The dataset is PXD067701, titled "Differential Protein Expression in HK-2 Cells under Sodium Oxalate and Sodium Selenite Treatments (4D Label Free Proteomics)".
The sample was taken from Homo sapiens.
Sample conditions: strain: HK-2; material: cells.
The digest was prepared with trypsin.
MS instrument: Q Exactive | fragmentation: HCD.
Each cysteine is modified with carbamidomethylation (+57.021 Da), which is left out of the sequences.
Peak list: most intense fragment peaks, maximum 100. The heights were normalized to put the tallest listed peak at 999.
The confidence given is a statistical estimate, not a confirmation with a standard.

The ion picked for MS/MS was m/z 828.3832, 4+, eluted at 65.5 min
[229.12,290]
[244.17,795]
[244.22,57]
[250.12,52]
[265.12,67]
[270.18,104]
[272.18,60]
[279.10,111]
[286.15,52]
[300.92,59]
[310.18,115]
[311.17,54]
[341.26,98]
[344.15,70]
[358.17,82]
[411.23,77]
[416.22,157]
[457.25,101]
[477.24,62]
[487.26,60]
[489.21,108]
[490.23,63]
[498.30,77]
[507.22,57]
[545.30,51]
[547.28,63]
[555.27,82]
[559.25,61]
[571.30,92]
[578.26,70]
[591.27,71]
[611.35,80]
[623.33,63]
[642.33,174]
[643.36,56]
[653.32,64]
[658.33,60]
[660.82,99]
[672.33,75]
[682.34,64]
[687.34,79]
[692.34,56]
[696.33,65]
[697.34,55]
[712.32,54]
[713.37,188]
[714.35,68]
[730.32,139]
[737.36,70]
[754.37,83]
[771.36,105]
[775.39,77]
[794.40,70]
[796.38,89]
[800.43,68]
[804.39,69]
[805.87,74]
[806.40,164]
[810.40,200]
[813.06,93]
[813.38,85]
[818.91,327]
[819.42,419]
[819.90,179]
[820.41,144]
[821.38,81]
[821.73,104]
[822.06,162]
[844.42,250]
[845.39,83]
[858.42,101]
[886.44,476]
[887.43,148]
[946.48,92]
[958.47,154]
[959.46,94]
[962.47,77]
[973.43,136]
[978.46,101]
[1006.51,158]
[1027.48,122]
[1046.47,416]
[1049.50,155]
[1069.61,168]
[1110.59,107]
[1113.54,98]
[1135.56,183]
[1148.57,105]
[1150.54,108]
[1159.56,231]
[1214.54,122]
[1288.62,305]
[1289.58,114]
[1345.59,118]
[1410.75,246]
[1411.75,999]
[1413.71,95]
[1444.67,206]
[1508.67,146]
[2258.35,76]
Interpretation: DLDGTCSLHTTASTLDDDGNYTIMAANPQGR [about even, 60%]
Measured neutral mass: 3309.504 Da
Peak annotations:
m/z 457.25: y4
m/z 571.30: y5
m/z 286.15: y5^2
m/z 642.33: y6
m/z 713.37: y7
m/z 844.42: y8
m/z 229.12: b2
m/z 344.15: b3
m/z 696.33: y7-NH3
m/z 1046.47: y20-H2O^2